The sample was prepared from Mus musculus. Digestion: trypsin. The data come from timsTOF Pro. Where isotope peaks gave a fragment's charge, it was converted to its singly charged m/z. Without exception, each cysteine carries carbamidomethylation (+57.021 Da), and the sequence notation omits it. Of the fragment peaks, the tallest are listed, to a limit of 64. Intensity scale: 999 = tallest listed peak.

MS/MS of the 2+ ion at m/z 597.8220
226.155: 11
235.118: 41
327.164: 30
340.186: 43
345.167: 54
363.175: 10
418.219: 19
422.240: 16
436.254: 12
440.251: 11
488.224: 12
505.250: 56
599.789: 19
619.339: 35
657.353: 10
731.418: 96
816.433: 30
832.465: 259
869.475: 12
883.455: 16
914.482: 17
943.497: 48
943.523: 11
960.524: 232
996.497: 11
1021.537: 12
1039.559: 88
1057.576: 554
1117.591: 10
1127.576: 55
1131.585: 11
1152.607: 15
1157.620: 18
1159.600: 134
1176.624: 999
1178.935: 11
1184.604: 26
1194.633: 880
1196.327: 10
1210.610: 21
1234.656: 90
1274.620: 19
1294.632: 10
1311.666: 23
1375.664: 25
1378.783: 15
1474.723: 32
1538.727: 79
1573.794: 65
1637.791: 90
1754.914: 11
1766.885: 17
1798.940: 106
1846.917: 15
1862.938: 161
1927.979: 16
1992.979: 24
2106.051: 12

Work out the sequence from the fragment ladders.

A neutral mass of 1193.629 Da follows from the precursor at m/z 597.8220 with charge 2+.

In the y series, reading runs from the C-terminus and begins at water plus a proton (19.018):
y ion 418.219: +399.201 = a gap, not read here
y ion 505.250: +87.031 = S
y ion 731.418: +226.168 = perhaps L/I + L/I
y ion 832.465: +101.047 = T
y ion 960.524: +128.059 = Q
y ion 1057.576: +97.052 = P
Remaining mass between the last y ion and MH+: 137.06 = H

b series from the N-terminal end, starting value H+ (1.007):
b2 235.118: +234.111 = a gap, perhaps A + Y, or F + S, or H + P
b3 363.175: +128.057 = Q

Together the steps give HPQT[226.168 Da]S[399.201 Da], with each open stretch written as its mass.

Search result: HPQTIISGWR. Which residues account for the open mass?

- II: calculated 226.168, observed 226.168
- GWR: calculated 399.202, observed 399.201
Peptide mass: 1193.631 Da (calculated).

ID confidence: 99%
Marked peaks:
235.118: b2
327.164: int(PQT)
345.167: b3-H2O
363.175: b3
418.219: y3
440.251: int(PQTI)
488.224: y4-NH3
505.250: y4
731.418: y6
816.433: b8-H2O
832.465: y7
943.497: y8-NH3
960.524: y8
1039.559: y9-H2O
1057.576: y9
1194.633: precursor